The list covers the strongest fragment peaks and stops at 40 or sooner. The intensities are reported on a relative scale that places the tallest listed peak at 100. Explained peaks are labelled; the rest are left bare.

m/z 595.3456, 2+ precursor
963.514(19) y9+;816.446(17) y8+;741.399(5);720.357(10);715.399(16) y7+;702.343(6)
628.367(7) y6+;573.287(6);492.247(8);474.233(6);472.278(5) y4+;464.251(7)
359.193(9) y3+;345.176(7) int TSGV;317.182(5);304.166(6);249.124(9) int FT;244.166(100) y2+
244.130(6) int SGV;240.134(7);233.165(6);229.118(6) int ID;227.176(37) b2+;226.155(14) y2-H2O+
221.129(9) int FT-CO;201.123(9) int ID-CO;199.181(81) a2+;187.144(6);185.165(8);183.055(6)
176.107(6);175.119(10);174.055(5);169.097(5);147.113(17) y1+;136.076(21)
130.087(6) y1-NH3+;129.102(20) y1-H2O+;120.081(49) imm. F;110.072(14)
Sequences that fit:
#1 ILFTSGVIDPK	very high
Mods: none
Chemical formula: C56H92N12O16
Monoisotopic mass: 1188.6754 Da
Precursor error: +1.0 ppm
Share of listed intensity explained: 75%
Backbone bonds with an ion: 8 of 10
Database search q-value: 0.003
Observed mass: 1188.677 Da
Cleavage: one end was not made by the enzyme
Order not fixed by the main ion series: G6-V7

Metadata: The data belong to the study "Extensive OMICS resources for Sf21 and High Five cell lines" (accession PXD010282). The study's record names Spodoptera frugiperda and Trichoplusia ni. Conditions of this sample: strain: Sf21; material: cells; extract: tryptic peptides, high pH reversed-phase prefractionated; method: MaxQuant Andromeda peak list, HCD FTMS. Digestion was done with trypsin. Where isotope peaks gave a fragment's charge, it was converted to its singly charged m/z.